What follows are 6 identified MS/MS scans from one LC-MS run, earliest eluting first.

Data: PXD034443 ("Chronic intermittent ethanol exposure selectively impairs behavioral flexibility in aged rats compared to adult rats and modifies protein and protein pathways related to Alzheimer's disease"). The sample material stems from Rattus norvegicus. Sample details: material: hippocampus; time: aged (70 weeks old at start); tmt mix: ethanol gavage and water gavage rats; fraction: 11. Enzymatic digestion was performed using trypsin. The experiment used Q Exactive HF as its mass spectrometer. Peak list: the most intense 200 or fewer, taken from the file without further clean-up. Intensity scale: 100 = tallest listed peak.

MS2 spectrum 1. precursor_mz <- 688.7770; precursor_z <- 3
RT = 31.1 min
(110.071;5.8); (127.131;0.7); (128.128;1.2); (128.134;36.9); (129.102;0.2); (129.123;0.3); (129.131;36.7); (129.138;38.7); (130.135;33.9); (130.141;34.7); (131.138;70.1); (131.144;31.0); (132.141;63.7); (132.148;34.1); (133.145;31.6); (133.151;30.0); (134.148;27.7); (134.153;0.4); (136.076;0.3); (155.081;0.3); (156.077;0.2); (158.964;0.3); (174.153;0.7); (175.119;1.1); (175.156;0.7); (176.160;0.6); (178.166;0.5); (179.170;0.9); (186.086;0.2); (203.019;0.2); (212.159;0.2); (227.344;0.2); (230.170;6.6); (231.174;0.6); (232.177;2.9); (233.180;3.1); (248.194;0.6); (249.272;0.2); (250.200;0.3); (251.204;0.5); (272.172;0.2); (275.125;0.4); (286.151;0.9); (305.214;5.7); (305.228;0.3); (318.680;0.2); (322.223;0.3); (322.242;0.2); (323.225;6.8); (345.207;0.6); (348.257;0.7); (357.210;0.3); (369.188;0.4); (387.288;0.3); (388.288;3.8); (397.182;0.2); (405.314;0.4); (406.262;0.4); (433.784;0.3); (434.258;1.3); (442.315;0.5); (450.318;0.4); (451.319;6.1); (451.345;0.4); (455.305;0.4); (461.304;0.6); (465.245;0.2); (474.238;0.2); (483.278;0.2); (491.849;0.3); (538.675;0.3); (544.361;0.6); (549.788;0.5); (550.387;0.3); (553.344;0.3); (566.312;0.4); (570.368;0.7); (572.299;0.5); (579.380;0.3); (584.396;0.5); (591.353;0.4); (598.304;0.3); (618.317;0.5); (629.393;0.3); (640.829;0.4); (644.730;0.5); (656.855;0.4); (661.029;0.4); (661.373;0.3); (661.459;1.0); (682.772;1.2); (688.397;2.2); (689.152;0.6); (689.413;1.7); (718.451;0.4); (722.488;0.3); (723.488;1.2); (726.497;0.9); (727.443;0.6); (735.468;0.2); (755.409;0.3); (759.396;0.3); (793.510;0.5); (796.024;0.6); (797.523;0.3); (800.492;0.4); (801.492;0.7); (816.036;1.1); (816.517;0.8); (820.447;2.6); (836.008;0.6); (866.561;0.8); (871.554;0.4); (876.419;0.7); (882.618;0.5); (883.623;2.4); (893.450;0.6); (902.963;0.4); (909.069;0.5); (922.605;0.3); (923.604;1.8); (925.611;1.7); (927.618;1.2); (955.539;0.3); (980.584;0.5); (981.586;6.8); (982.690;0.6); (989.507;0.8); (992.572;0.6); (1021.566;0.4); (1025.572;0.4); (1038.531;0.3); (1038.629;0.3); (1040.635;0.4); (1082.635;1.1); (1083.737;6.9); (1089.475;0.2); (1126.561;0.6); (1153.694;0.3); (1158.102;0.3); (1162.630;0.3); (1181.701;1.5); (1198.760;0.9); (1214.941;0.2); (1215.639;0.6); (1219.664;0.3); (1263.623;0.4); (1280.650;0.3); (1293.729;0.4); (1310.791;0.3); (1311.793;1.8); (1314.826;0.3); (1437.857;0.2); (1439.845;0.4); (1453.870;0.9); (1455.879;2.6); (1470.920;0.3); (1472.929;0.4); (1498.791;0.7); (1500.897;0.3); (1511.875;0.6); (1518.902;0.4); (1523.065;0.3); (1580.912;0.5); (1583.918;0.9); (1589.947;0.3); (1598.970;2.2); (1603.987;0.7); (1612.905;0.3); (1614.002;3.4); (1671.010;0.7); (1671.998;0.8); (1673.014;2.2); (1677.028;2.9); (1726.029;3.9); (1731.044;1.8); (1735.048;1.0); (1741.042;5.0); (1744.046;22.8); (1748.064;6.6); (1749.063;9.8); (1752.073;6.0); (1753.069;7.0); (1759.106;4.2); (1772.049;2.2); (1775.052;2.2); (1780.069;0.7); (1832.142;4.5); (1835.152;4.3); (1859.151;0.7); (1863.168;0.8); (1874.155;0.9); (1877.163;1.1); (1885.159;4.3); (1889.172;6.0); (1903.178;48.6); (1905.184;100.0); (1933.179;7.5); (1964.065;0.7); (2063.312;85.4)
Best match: (+304.21)-EK(+304.21)DTVK(+304.21)K(+304.21)
Conf.: 90%
Elemental formula: C68[13C]28H166N14[15N]8O25 | Calculated monoisotopic mass: 2063.3097 Da | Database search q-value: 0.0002 | Source protein: Ribosome-binding protein 1 (Rrbp1, F1M853) | Order not fixed by the main ion series: none
Fragment matches:
tag reporter 127.131
tag reporter 128.128
tag reporter 128.134
tag reporter 129.131
tag reporter 129.138
tag reporter 130.135
tag reporter 130.141
tag reporter 131.138
tag reporter 131.144
tag reporter 132.141
tag reporter 132.148
tag reporter 133.145
tag reporter 133.151
tag reporter 134.148
tag reporter 134.153
whole tag 305.214
a1 406.262
b2 2+ 433.784
b1 434.258
y2 2+ 442.315
y1 451.319
y3 2+ 491.849
y6 3+ 544.361
b5 2+ 591.353
p-H2O 3+ 682.772
y6 2+ 816.036
b2 866.561
y2 883.623
b3 981.586
y3 982.690
b4 1082.635
y4 1083.737
b5 1181.701
y5 1198.760
b6 1614.002

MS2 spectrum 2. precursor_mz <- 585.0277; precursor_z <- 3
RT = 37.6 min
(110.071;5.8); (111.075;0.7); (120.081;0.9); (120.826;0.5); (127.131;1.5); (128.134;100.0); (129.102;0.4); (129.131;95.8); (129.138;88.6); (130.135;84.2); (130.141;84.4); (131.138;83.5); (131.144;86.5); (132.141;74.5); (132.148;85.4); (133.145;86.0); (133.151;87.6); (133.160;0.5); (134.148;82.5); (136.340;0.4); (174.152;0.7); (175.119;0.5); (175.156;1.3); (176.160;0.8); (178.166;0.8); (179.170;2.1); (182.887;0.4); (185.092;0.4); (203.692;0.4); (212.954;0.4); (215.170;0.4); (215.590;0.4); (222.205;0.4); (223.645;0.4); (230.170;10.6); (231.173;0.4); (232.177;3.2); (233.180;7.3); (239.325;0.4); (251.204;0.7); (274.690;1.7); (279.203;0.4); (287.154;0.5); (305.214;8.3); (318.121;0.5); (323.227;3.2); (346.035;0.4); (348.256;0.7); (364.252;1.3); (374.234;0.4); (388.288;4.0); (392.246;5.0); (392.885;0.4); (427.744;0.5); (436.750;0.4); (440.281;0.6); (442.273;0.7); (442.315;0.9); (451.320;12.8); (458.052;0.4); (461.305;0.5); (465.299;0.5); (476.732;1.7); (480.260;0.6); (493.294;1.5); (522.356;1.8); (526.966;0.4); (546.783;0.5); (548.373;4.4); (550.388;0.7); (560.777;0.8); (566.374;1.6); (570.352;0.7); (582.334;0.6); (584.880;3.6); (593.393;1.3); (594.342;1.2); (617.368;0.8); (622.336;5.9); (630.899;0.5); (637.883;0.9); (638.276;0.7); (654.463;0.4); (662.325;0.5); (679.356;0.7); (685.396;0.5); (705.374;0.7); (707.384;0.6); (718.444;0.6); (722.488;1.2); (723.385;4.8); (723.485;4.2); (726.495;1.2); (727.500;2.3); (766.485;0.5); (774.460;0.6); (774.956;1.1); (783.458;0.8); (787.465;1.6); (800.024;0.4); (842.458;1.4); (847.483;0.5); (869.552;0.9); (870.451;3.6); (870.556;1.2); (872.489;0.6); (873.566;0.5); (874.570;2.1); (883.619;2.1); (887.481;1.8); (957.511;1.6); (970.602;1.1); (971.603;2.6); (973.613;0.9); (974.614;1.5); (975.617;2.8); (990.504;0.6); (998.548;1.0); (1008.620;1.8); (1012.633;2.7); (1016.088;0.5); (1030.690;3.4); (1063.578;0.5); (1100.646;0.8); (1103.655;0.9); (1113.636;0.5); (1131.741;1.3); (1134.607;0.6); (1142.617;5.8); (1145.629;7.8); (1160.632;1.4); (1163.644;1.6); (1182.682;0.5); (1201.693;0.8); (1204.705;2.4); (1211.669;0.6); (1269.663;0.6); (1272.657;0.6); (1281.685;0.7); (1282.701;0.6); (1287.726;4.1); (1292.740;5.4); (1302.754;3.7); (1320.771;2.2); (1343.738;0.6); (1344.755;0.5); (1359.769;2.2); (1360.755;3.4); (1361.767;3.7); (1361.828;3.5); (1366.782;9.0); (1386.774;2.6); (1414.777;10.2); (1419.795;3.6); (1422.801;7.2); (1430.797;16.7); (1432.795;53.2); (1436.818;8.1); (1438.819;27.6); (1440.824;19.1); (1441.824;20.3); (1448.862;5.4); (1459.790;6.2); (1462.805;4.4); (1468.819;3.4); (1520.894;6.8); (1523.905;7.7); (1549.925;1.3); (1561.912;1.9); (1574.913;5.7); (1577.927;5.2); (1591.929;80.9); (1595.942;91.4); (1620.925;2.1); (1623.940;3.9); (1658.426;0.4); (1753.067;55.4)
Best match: (+304.21)-STETFK(+304.21)K(+304.21)
Conf.: 90%
Elemental formula: C61[13C]21H136N12[15N]6O22 | Calculated monoisotopic mass: 1752.0603 Da | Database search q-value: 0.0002 | Source protein: Cilia- and flagella-associated protein 418 (Cfap418, Q6AY71) | Order not fixed by the main ion series: none
Fragment matches:
imm. F 120.081
tag reporter 127.131
tag reporter 128.134
tag reporter 129.131
tag reporter 129.138
tag reporter 130.135
tag reporter 130.141
tag reporter 131.138
tag reporter 131.144
tag reporter 132.141
tag reporter 132.148
tag reporter 133.145
tag reporter 133.151
tag reporter 134.148
whole tag 305.214
a1 364.252
b1 392.246
y2 2+ 442.315
y1 451.320
a2 465.299
b2 493.294
y4 2+ 566.374
a3 594.342
b3 622.336
y5 2+ 630.899
b4-H2O 705.374
b4 723.385
a5 842.458
b5 870.451
y2 883.619
y3 1030.690
y4 1131.741
b6 1302.754
y6 1361.828
p 1753.067

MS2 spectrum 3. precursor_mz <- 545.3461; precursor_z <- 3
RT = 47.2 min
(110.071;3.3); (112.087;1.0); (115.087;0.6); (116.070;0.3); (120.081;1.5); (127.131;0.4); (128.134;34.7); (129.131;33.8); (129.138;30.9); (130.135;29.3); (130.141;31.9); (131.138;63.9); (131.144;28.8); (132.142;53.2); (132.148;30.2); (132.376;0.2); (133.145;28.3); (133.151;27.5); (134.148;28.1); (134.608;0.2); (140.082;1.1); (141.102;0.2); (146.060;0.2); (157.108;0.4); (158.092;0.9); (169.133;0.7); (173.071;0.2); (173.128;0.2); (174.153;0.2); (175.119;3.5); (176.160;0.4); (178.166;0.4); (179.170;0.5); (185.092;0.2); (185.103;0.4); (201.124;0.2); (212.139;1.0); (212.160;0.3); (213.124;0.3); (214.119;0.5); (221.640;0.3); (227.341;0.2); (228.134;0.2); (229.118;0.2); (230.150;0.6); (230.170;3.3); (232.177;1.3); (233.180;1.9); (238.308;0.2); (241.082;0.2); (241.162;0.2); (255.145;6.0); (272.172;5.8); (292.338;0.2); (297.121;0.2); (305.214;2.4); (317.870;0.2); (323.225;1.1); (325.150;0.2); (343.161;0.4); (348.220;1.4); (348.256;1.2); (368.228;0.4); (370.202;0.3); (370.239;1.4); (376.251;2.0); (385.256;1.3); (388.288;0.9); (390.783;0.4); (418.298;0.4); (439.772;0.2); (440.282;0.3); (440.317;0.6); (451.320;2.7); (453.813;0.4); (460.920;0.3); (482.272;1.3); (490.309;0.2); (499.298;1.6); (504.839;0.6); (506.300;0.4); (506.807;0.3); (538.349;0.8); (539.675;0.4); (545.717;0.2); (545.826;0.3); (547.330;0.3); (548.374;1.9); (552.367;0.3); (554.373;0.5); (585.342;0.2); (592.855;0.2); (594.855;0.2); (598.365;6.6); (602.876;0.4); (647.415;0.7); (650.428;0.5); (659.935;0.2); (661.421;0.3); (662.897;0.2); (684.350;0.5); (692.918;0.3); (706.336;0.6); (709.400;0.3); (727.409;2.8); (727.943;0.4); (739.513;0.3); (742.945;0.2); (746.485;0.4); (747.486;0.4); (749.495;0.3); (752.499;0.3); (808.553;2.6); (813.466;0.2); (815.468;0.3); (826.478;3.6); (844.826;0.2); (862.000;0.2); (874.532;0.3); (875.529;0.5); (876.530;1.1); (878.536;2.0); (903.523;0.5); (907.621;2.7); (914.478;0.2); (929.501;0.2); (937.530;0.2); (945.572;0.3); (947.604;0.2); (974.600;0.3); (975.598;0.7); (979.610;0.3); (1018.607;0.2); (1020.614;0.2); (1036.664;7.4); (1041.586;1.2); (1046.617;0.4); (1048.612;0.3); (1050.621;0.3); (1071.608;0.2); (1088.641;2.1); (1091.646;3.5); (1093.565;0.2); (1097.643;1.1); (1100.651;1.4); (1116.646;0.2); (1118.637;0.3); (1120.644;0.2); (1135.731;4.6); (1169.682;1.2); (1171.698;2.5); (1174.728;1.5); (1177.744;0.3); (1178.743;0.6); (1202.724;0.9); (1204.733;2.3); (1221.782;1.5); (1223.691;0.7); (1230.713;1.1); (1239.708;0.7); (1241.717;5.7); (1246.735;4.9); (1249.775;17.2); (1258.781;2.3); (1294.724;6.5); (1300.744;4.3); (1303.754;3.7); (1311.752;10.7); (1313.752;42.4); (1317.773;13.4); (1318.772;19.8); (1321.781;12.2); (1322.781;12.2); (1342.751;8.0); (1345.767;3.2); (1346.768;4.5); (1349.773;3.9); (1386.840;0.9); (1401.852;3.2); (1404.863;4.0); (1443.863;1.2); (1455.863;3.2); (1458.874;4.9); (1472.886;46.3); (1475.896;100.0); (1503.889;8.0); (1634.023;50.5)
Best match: (+304.21)-AK(+304.21)VEVNIPR
Conf.: 90%
Elemental formula: C61[13C]14H130N16[15N]4O19 | Calculated monoisotopic mass: 1633.0172 Da | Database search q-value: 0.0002 | Source protein: Protein pelota homolog (Pelo, Q5XIP1) | Order not fixed by the main ion series: none
Fragment matches:
imm. R-NH3 112.087
tag reporter 127.131
tag reporter 128.134
tag reporter 129.131
tag reporter 129.138
tag reporter 130.135
tag reporter 130.141
tag reporter 131.138
tag reporter 131.144
tag reporter 132.142
tag reporter 132.148
tag reporter 133.145
tag reporter 133.151
tag reporter 134.148
y1-H2O 157.108
y1-NH3 158.092
y1 175.119
y2-NH3 255.145
y2 272.172
whole tag 305.214
a1 348.256
y3-NH3 368.228
b1 376.251
y3 385.256
y4-NH3 482.272
y4 499.298
p-NH3 3+ 539.675
y5 598.365
y6-H2O 709.400
y6 727.409
b2 808.553
y7 826.478
b3 907.621
b4 1036.664
b5 1135.731
a6 1221.782
b6 1249.775
y8 1258.781
p 1634.023

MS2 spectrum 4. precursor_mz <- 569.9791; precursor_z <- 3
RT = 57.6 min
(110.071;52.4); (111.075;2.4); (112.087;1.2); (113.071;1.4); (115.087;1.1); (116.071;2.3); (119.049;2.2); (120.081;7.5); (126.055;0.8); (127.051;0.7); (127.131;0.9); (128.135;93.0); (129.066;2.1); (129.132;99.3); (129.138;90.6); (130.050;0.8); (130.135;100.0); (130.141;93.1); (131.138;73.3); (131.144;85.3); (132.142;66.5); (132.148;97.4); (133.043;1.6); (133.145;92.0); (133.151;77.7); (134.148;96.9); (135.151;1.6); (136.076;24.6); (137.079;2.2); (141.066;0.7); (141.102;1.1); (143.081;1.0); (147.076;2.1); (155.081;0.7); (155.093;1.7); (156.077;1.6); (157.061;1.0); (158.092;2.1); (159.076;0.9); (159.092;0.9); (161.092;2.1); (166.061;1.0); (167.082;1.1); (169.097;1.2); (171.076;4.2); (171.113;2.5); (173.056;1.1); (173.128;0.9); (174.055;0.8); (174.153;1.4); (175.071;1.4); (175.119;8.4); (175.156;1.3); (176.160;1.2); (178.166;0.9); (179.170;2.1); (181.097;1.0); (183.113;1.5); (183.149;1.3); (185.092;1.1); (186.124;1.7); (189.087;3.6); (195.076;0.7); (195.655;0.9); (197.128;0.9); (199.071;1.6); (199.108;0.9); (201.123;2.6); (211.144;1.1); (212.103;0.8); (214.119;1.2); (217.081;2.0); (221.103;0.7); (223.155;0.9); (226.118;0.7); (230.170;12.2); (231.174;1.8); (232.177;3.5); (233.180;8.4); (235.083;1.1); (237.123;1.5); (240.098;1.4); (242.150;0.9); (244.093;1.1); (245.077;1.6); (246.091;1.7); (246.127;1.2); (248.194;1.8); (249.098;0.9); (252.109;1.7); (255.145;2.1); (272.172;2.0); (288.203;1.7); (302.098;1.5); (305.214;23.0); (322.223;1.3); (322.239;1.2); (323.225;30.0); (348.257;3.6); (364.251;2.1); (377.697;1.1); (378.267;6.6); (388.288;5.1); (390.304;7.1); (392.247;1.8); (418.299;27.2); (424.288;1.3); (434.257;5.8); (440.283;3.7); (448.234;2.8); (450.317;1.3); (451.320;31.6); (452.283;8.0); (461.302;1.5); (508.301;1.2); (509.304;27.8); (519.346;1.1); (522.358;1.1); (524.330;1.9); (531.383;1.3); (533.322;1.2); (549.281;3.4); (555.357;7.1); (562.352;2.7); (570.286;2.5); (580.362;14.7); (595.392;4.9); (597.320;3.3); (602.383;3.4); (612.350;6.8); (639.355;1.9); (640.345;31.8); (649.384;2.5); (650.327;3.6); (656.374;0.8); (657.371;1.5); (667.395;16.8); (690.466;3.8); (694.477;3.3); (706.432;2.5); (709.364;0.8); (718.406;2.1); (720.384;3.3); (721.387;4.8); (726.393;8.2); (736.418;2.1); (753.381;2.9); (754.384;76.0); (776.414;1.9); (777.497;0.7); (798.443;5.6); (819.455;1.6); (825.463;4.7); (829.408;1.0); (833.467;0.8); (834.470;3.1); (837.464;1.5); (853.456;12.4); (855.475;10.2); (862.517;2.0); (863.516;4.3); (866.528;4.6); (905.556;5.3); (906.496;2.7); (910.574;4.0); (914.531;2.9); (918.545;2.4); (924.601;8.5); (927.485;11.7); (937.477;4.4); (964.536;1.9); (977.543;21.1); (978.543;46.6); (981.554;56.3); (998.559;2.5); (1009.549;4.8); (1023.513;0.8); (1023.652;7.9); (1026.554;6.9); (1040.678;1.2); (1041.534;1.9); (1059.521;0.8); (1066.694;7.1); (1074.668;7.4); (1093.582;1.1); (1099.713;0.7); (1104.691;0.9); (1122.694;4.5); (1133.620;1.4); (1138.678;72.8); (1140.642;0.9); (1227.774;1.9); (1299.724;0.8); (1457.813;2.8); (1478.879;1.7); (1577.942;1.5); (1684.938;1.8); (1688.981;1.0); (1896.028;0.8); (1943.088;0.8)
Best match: (+304.21)-FGMNVTSSEK(+304.21)
Conf.: 99%
Elemental formula: C62[13C]14H124N14[15N]4O23S | Calculated monoisotopic mass: 1706.9159 Da | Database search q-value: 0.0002 | Source protein: Myotubularin related protein 14 (Mtmr14, D3ZMA2) | Order not fixed by the main ion series: T6-S7
Fragment matches:
imm. F 120.081
tag reporter 127.131
tag reporter 128.135
tag reporter 129.132
tag reporter 129.138
tag reporter 130.135
tag reporter 130.141
tag reporter 131.138
tag reporter 131.144
tag reporter 132.142
tag reporter 132.148
tag reporter 133.145
tag reporter 133.151
tag reporter 134.148
tag reporter 135.151
whole tag 305.214
a1 424.288
y1 451.320
b1 452.283
b2 509.304
y2-H2O 562.352
y2 580.362
a3 612.350
b3 640.345
y3-H2O 649.384
y3 667.395
a4 726.393
y4-H2O 736.418
b4 754.384
a5 825.463
y5-H2O 837.464
b5 853.456
y5 855.475
b6-NH3 937.477
b7 1041.534

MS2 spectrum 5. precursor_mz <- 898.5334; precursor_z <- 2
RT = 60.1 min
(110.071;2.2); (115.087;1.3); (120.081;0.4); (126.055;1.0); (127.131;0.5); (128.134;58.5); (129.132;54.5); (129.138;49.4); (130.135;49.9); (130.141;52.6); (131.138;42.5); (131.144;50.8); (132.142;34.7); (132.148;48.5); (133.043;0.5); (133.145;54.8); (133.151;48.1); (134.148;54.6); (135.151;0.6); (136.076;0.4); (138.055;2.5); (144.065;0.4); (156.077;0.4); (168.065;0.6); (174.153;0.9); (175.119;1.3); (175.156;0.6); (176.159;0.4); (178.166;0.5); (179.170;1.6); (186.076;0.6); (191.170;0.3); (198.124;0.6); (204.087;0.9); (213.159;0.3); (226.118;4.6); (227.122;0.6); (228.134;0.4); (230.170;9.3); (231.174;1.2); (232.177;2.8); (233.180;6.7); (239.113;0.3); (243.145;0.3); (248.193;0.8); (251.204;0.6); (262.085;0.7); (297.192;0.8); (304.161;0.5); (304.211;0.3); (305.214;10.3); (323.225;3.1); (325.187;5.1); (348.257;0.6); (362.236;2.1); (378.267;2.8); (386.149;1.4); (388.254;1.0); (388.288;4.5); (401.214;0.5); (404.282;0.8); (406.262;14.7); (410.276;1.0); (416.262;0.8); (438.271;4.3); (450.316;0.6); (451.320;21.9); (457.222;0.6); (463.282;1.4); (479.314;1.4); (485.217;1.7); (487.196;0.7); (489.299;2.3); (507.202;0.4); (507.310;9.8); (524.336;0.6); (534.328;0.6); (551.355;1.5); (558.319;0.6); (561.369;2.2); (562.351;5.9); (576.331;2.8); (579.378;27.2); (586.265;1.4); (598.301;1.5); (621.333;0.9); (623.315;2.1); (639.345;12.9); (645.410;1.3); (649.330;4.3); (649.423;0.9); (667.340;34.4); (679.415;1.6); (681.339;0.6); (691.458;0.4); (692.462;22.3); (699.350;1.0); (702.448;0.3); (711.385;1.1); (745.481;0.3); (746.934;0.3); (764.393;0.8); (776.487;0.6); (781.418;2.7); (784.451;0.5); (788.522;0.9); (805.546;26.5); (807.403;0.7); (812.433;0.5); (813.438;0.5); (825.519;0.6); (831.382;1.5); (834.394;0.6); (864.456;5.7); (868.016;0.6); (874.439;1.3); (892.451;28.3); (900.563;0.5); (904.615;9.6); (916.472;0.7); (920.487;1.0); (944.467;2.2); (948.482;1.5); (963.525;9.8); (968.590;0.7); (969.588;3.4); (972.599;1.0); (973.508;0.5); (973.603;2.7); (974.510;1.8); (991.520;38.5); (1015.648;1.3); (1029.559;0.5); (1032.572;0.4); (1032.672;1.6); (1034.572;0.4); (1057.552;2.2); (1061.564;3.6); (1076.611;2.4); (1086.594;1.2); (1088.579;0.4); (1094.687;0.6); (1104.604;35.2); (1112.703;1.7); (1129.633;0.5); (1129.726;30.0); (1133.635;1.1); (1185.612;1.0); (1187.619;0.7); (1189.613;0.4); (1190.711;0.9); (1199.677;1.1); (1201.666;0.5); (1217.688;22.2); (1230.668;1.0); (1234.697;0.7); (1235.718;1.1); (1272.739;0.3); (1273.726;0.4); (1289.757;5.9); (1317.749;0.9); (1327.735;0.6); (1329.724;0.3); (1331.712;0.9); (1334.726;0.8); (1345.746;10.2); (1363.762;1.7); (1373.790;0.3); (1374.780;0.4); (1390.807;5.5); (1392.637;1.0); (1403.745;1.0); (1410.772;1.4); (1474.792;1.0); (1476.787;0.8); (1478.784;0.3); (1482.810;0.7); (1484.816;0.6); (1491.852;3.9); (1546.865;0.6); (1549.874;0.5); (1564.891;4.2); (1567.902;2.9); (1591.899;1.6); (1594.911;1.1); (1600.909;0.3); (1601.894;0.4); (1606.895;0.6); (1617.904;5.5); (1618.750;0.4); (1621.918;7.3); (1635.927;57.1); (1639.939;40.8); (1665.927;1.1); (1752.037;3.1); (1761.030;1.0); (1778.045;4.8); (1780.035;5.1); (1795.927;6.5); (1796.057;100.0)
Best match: (+304.21)-TTC(+57.02)PQVLIQK(+304.21)
Conf.: 99%
Elemental formula: C67[13C]14H140N16[15N]4O22S | Calculated monoisotopic mass: 1795.0523 Da | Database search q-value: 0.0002 | Order not fixed by the main ion series: none
Fragment matches:
tag reporter 127.131
tag reporter 128.134
tag reporter 129.132
tag reporter 129.138
tag reporter 130.135
tag reporter 130.141
tag reporter 131.138
tag reporter 131.144
tag reporter 132.142
tag reporter 132.148
imm. C(cam) 133.043
tag reporter 133.145
tag reporter 133.151
tag reporter 134.148
tag reporter 135.151
int PQ-CO 198.124
int VL 213.159
int PQ 226.118
int PQ iso1 227.122
int QV 228.134
int TC(+57.02) 262.085
whole tag 305.214
int PQV 325.187
a1 378.267
int C(+57.02)PQ 386.149
b1 406.262
int PQVL 438.271
y1 451.320
a2 479.314
int C(+57.02)PQV 485.217
int TC(+57.02)PQ 487.196
b2-H2O 489.299
b2 507.310
int PQVLI 551.355
y2-H2O 561.369
y2-NH3 562.351
y2 579.378
a3 639.345
b3-H2O 649.330
b3 667.340
int PQVLIQ 679.415
y3 692.462
b4 764.393
y4-NH3 788.522
y4 805.546
a5 864.456
b5-H2O 874.439
b5 892.451
y5 904.615
a6 963.525
b6-H2O 973.508
b6 991.520
y6-NH3 1015.648
y6 1032.672
a7 1076.611
b7-H2O 1086.594
b7 1104.604
y7-NH3 1112.703
y7 1129.726
b8-H2O 1199.677
b8 1217.688
y8-NH3 1272.739
y8 1289.757
a9 1317.749
b9-H2O 1327.735
b9 1345.746
y9-NH3 1373.790
y9 1390.807
p 1796.057

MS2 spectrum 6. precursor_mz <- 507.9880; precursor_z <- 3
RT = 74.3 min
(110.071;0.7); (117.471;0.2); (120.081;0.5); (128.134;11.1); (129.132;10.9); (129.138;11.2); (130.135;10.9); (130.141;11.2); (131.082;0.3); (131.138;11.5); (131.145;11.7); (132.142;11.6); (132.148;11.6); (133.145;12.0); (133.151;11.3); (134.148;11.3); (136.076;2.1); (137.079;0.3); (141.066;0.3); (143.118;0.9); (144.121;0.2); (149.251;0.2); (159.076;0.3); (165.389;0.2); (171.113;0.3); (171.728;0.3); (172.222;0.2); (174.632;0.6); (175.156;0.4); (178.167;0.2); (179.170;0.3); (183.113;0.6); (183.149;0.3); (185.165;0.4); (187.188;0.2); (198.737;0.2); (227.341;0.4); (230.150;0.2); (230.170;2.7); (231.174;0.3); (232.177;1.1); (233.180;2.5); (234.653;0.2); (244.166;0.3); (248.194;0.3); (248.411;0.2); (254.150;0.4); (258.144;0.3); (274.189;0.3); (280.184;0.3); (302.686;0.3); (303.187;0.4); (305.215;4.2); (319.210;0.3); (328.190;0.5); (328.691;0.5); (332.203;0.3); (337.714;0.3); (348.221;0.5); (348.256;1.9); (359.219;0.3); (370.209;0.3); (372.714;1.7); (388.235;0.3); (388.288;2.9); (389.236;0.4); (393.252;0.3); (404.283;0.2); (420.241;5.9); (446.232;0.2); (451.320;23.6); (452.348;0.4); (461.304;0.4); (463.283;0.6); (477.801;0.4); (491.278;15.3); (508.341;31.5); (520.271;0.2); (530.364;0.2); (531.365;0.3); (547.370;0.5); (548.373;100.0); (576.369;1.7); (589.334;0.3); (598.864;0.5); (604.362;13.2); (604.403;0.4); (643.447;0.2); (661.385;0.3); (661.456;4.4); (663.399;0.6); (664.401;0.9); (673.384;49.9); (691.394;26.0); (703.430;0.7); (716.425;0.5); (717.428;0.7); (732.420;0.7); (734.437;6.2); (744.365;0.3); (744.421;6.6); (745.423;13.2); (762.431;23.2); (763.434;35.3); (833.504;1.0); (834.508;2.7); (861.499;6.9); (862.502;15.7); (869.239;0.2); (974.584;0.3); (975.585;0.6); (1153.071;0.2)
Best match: (+304.21)-DALSAVLPK(+304.21)
Conf.: 99%
Elemental formula: C57[13C]14H122N12[15N]4O19 | Calculated monoisotopic mass: 1520.9423 Da | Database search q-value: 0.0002 | Source protein: cGMP-dependent 3',5'-cyclic phosphodiesterase (Pde2a, Q01062) | Order not fixed by the main ion series: none
Fragment matches:
tag reporter 128.134
tag reporter 129.132
tag reporter 129.138
tag reporter 130.135
tag reporter 130.141
int SA-CO 131.082
tag reporter 131.138
tag reporter 131.145
tag reporter 132.142
tag reporter 132.148
tag reporter 133.145
tag reporter 133.151
tag reporter 134.148
int SA-H2O 141.066
int AV-CO 143.118
int AV-CO iso1 144.121
int SA 159.076
int AV 171.113
int SAV 258.144
whole tag 305.215
b1 420.241
y1 451.320
a2 463.283
b2 491.278
y2-H2O 530.364
y2 548.373
a3 576.369
b3 604.362
y3-H2O 643.447
y3 661.456
a4 663.399
b4-H2O 673.384
b4 691.394
a5 734.437
b5-H2O 744.421
b5 762.431
a6 833.504
b6 861.499
b7 974.584